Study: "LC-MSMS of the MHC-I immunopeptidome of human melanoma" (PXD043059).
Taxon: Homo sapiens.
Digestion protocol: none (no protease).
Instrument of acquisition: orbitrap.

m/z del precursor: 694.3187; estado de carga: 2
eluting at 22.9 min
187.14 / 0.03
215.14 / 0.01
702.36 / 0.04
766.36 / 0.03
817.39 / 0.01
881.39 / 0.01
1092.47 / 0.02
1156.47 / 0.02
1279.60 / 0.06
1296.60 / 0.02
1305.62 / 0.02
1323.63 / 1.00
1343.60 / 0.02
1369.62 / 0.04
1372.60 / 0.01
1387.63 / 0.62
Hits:
1) TIYEDRGM(+15.99)SSGR [fairly high]
Formula: C55H90N18O22S
Precursor error: +2.2 ppm
Share of listed intensity explained: 40%
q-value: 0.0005
Protein's organism: Homo sapiens
Observed mass: 1386.623 Da
Fragment ions:
mz,ion
766.36,y7
881.39,y8
215.14,b2
1156.47,b10
702.36,y7-64
817.39,b7-18
187.14,a2
1387.63,parent